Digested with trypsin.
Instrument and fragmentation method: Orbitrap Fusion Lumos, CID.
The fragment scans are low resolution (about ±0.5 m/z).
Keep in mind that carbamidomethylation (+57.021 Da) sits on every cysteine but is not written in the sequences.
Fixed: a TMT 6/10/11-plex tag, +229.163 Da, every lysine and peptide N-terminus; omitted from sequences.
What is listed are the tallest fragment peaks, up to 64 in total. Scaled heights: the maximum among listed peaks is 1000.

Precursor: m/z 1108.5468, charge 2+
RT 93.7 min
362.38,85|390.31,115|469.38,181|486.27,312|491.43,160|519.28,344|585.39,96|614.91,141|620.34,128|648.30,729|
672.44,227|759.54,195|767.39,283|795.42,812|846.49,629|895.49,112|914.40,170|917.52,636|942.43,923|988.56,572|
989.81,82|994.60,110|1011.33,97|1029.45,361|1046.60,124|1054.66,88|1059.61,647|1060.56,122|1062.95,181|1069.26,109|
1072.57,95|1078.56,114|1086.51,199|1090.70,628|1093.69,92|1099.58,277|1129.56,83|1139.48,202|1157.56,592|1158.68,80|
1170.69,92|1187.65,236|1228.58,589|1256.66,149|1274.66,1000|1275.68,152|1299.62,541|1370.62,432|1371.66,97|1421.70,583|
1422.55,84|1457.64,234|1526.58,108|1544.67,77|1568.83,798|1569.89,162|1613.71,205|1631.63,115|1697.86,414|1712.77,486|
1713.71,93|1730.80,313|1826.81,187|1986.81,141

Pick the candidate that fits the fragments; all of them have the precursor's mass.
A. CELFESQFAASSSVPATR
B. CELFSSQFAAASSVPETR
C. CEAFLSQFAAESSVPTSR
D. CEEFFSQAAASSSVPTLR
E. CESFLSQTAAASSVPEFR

D fits best.

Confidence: 0.99
Peaks accounted for: b1 (390.31); y4-NH3 (469.38); y4 (486.27); b2 (519.28); y5 (585.39); a3 (620.34); b3 (648.30); y6 (672.44); y7 (759.54); a4 (767.39); b4 (795.42); y8 (846.49); a5 (914.40); y9 (917.52); b5 (942.43); y10 (988.56); b6-H2O (1011.33); b6 (1029.45); y11 (1059.61); y11 13C (1060.56); parent-H2O²⁺ (1099.58); a7 (1129.56); b7-H2O (1139.48); b7 (1157.56); b7 13C (1158.68); y12-NH3 (1170.69); y12 (1187.65); b8 (1228.58); y13-H2O (1256.66); y13 (1274.66); y13 13C (1275.68); b9 (1299.62); b10 (1370.62); b10 13C (1371.66); y14 (1421.70); y14 13C (1422.55); b11 (1457.64); b12 (1544.67); y15 (1568.83); y15 13C (1569.89); b13-H2O (1613.71); b13 (1631.63); y16 (1697.86); b14-H2O (1712.77); b14-H2O 13C (1713.71); b14 (1730.80); y17 (1826.81)